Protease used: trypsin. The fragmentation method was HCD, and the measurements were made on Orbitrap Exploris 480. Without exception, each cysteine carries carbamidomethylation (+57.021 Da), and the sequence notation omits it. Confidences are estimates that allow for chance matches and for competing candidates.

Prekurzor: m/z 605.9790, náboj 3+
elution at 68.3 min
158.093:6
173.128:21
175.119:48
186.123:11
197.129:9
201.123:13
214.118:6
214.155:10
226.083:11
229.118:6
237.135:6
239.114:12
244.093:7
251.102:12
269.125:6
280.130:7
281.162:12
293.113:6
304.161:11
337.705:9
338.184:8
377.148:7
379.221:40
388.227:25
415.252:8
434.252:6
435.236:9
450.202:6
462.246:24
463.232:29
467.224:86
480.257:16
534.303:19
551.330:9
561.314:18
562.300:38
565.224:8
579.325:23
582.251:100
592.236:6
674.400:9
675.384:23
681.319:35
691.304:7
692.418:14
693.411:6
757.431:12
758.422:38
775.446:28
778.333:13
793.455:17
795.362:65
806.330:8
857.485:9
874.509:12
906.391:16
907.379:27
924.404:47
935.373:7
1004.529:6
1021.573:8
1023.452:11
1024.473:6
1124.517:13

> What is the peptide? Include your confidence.
QLTHVLTVENVDYER (secure)

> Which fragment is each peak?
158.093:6 y1-NH3+
173.128:21 int. TV-CO
175.119:48 y1+
186.123:11 int. NV-CO
197.129:9 unassigned
201.123:13 int. TV
214.118:6 int. NV
214.155:10 a2+
226.083:11 int. EN-H2O
229.118:6 int. VE
237.135:6 int. HV
239.114:12 int. TH
244.093:7 int. EN
251.102:12 unassigned
269.125:6 unassigned
280.130:7 unassigned
281.162:12 b5-H2O++
293.113:6 int. YE
304.161:11 y2+
337.705:9 b6-H2O++
338.184:8 int. THV
377.148:7 unassigned
379.221:40 unassigned
388.227:25 b7-H2O++
415.252:8 unassigned
434.252:6 unassigned
435.236:9 unassigned
450.202:6 y3-NH3+
462.246:24 b4-H2O+
463.232:29 b4-NH3+
467.224:86 y3+
480.257:16 b4+
534.303:19 unassigned
551.330:9 a5+
561.314:18 b5-H2O+
562.300:38 b5-NH3+
565.224:8 y4-NH3+
579.325:23 b5+
582.251:100 y4+
592.236:6 unassigned
674.400:9 b6-H2O+
675.384:23 b6-NH3+
681.319:35 y5+
691.304:7 unassigned
692.418:14 unassigned
693.411:6 unassigned
757.431:12 unassigned
758.422:38 unassigned
775.446:28 b7-H2O+
778.333:13 y6-NH3+
793.455:17 b7+
795.362:65 y6+
806.330:8 unassigned
857.485:9 unassigned
874.509:12 b8-H2O+
906.391:16 y7-H2O+
907.379:27 y7-NH3+
924.404:47 y7+
935.373:7 unassigned
1004.529:6 unassigned
1021.573:8 b9+
1023.452:11 unassigned
1024.473:6 unassigned
1124.517:13 y9+

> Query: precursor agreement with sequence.
From the calculated m/z, 605.9794, an error of -0.6 ppm follows.